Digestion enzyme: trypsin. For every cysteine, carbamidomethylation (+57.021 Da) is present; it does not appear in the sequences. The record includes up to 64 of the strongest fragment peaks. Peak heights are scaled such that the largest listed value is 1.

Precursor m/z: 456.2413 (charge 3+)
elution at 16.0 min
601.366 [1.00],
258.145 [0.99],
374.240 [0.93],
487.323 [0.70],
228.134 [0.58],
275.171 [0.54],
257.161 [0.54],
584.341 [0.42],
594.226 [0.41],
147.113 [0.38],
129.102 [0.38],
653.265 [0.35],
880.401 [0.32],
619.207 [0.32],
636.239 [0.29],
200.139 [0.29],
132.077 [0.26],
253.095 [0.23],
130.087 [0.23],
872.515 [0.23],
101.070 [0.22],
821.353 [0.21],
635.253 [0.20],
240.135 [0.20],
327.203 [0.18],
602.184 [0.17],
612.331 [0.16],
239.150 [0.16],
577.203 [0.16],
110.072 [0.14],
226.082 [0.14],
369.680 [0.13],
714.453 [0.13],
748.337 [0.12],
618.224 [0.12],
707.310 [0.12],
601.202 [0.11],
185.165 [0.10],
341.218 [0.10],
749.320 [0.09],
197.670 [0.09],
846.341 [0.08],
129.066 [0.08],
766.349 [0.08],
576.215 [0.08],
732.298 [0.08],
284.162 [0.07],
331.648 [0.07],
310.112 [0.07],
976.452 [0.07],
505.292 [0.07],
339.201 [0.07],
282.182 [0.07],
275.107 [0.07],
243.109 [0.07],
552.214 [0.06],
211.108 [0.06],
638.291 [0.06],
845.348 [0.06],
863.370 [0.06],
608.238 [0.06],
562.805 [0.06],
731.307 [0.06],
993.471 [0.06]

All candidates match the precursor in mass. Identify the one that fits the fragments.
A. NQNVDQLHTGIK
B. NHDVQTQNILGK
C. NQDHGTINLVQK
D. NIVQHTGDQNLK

C, sequence NQDHGTINLVQK.

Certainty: almost certain
Fragment matches: 147.113 [y1]; 275.171 [y2]; 374.240 [y3]; 487.323 [y4]; 601.366 [y5]; 714.453 [y6]; 872.515 [y8]; 505.292 [y9++]; 562.805 [y10++]; 243.109 [b2]; 552.214 [b5]; 653.265 [b6]; 766.349 [b7]; 880.401 [b8]; 993.471 [b9]; 129.102 [y1-H2O]; 130.087 [y1-NH3]; 257.161 [y2-H2O]; 258.145 [y2-NH3]; 584.341 [y5-NH3]; 226.082 [b2-NH3]; 635.253 [b6-H2O]; 636.239 [b6-NH3]; 748.337 [b7-H2O]; 749.320 [b7-NH3]; 863.370 [b8-NH3]; 976.452 [b9-NH3]; 200.139 [int(IN-CO)]; 228.134 [int(IN)]; 253.095 [int(DH)]; 310.112 [int(DHG)]; 327.203 [int(NLV)]; 341.218 [int(INL)]; 101.070 [Imm-Q]; 110.072 [Imm-H]